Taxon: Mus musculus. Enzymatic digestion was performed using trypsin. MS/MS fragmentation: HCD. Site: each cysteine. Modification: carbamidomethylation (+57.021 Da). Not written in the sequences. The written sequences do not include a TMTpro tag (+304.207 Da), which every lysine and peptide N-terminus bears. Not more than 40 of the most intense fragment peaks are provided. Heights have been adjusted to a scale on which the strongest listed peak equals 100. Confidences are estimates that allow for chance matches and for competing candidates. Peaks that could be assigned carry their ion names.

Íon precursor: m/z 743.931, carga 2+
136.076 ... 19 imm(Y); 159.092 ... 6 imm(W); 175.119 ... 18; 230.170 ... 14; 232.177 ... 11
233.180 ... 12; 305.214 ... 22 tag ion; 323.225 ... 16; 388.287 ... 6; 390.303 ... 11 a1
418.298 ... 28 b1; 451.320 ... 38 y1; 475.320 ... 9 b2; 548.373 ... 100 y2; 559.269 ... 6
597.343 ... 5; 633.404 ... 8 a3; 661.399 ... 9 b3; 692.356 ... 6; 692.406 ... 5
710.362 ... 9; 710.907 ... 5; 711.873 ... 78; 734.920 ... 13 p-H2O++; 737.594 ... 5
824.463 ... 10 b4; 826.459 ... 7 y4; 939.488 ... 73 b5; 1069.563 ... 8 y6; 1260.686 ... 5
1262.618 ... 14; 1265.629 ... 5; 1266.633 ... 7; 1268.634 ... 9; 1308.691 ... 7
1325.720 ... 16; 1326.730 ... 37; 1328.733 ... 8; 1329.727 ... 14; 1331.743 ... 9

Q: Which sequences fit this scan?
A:
- IGWYDPK (secure, 99%)